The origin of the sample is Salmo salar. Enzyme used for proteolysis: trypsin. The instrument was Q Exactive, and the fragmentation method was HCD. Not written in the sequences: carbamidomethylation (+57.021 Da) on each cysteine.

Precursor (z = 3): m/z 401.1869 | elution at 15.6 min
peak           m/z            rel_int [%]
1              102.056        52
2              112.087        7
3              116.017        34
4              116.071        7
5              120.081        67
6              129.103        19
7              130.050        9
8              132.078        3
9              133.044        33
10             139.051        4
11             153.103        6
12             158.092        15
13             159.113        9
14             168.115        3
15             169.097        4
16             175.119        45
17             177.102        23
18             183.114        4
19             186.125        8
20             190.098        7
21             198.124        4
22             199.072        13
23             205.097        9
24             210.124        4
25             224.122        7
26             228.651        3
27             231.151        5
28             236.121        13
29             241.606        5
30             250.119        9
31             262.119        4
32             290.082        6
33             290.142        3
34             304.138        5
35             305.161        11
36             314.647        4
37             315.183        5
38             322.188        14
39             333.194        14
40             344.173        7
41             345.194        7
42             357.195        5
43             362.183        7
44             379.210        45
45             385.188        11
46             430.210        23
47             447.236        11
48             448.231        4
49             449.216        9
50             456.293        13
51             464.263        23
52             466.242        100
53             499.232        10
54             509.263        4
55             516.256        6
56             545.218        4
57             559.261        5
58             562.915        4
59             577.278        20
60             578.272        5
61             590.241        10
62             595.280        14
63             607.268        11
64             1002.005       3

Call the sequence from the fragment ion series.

Precursor m/z = 401.1869, charge = 3+, neutral mass = 1200.539 Da.

Starting from water plus a proton (19.018), the y series reads from the C-terminus:
y1 175.119: +156.101 = R
y2 322.188: +147.069 = F
y3 379.210: +57.022 = G
y4 466.242: +87.032 = S
y5 595.280: +129.038 = E
The whole peptide (MH+) lies 606.27 above the last y ion, matching unidentified residues

b series | from N-terminus | start H+ (1.007):
b2 186.125: +185.118 = a gap that fits G + K (order open)
b3 333.194: +147.069 = F
b4 447.236: +114.042 = N
b5 607.268: +160.032 = C(+57.02)

Putting the steps together: <185.118>FNCESGFR. This is not a full sequence.

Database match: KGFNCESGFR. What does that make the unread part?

185.118 Da is KG, whose residues add up to 185.116.
Total: 1200.535 Da calculated, 1200.539 Da from the precursor.

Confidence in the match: 0.99
What each peak is:
immonium E 102.056
immonium R-NH3 112.087
immonium F 120.081
immonium C(cam) 133.044
y(1)-NH3 158.092
b(2)-H2O 168.115
b(2)-NH3 169.097
y(1) 175.119
int(GF-CO) 177.102
b(2) 186.125
int(GF) 205.097
b(4)++ 224.122
int(FN) 262.119
int(CE) 290.082
b(5)++ 304.138
y(2)-NH3 305.161
b(3)-H2O 315.183
y(2) 322.188
b(3) 333.194
y(3)-NH3 362.183
y(3) 379.210
b(4)-NH3 430.210
b(4) 447.236
y(4)-H2O 448.231
y(4)-NH3 449.216
y(4) 466.242
y(5)-H2O 577.278
b(5)-NH3 590.241
y(5) 595.280
b(5) 607.268